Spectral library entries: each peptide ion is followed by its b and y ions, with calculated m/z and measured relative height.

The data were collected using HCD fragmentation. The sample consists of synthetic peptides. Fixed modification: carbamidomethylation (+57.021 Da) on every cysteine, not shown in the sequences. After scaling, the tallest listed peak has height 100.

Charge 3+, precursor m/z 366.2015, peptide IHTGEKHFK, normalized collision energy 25
147.113[18] <y1>
216.124[32] <y3^2+>
251.150[53] <b2>
294.181[19] <y2>
423.727[100] <y7^2+>
431.240[31] <y3>
492.257[86] <y8^2+>
745.399[9] <y6>

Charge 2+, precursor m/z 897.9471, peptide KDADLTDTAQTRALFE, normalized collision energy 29
148.060[41] <y1>
244.129[33] <b2>
295.129[24] <y2>
315.166[25] <b3>
430.193[48] <b4>
543.277[29] <b5>
736.399[29] <y6>
750.886[65] <b14^2+>
759.352[52] <b7>
824.420[100] <b15^2+>
864.457[30] <y7>
935.495[43] <y8>
1036.542[71] <y9>
1151.569[47] <y10>
1252.617[43] <y11>
1365.701[37] <y12>

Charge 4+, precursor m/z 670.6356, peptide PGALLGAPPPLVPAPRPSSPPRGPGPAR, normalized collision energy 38
155.081[26] <b2>
172.108[5] <y3^2+>
175.119[11] <y1>
226.119[84] <b3>
339.203[44] <b4>
452.287[7] <b5>
452.759[2] <y9^2+>
497.283[1] <y5>
509.308[5] <b6>
532.962[5] <y16^3+>
554.305[5] <y6>
565.985[2] <y17^3+>
580.345[6] <b7>
588.318[2] <y12^2+>
636.031[36] <y19^3+>
666.368[1] <y13^2+>
668.381[100] <y20^3+>
677.398[2] <b8>
700.732[77] <y21^3+>
724.411[4] <y22^3+>
743.419[10] <y23^3+>
781.113[4] <y24^3+>
798.940[23] <y16^2+>
848.474[2] <y17^2+>
905.016[3] <y18^2+>
953.542[31] <y19^2+>
985.565[2] <b21^2+>
1002.068[24] <y20^2+>
1050.595[4] <y21^2+>

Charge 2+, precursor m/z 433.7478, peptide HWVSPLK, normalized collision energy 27
147.113[74] <y1>
255.627[7] <b4^2+>
260.197[9] <y2>
304.153[9] <b5^2+>
324.146[78] <b2>
357.250[47] <y3>
365.218[1] <y6^2+>
423.214[23] <b3>
444.282[32] <y4>
510.246[73] <b4>
543.350[63] <y5>
607.299[6] <b5>
720.383[45] <b6>
729.429[100] <y6>

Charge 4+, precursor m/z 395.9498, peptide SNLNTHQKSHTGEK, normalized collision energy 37
147.113[100] <y1>
167.092[17] <y3^2+>
202.082[48] <b2>
286.145[25] <y5^2+>
333.177[53] <y3>
384.863[13] <y10^3+>
434.225[72] <y4>
526.268[19] <y9^2+>
571.283[30] <y5>
576.791[10] <y10^2+>
658.315[52] <y6>
786.410[27] <y7>
914.469[18] <y8>

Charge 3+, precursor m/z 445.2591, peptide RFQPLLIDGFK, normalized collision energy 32
147.113[17] <y1>
216.621[8] <b3^2+>
265.148[4] <b4^2+>
294.181[5] <y2>
304.177[10] <b2>
351.203[21] <y3>
432.235[100] <b3>
451.771[1] <y8^2+>
466.230[21] <y4>
529.288[1] <b4>
579.314[22] <y5>
642.372[18] <b5>
692.398[31] <y6>
755.456[5] <b6>
805.482[3] <y7>
902.535[1] <y8>

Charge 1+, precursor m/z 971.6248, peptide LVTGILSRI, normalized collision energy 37
213.160[11] <b2>
288.203[2] <y2>
314.207[2] <b3>
371.229[25] <b4>
375.235[5] <y3>
484.313[11] <b5>
488.319[3] <y4>
597.397[2] <b6>
658.425[3] <y6>
759.472[2] <y7>
840.530[10] <b8>
858.541[100] <y8>

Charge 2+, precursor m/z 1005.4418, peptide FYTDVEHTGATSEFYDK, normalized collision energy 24
147.113[31] <y1>
262.140[65] <y2>
425.203[28] <y3>
527.214[34] <b4>
572.271[50] <y4>
626.282[23] <b5>
742.339[35] <y13^2+>
755.325[38] <b6>
788.346[22] <y6>
850.376[100] <y15^2+>
892.384[51] <b7>
931.908[27] <y16^2+>
993.431[48] <b8>
1017.452[49] <y9>
1118.500[60] <y10>
1255.559[74] <y11>
1384.602[54] <y12>
1585.681[30] <b14>
1748.744[20] <b15>

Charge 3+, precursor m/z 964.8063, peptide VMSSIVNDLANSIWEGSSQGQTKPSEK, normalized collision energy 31
147.113[4] <y1>
231.116[57] <b2>
318.148[20] <b3>
363.187[5] <y3>
405.180[13] <b4>
460.240[100] <y4>
518.264[12] <b5>
588.335[13] <y5>
617.307[12] <y12^2+>
689.383[13] <y6>
774.868[12] <y14^2+>
846.403[5] <b8>
874.463[21] <y8>
874.926[5] <y16^2+>
931.948[5] <y17^2+>
959.487[14] <b9>
967.466[22] <y18^2+>
1002.521[6] <y9>
1024.008[17] <y19^2+>
1081.522[19] <y20^2+>
1138.543[34] <y21^2+>
1144.567[5] <b11>
1188.077[33] <y22^2+>
1233.607[34] <y12>
1244.619[6] <y23^2+>
1331.651[16] <y25^2+>
1362.650[22] <y13>
1548.729[23] <y14>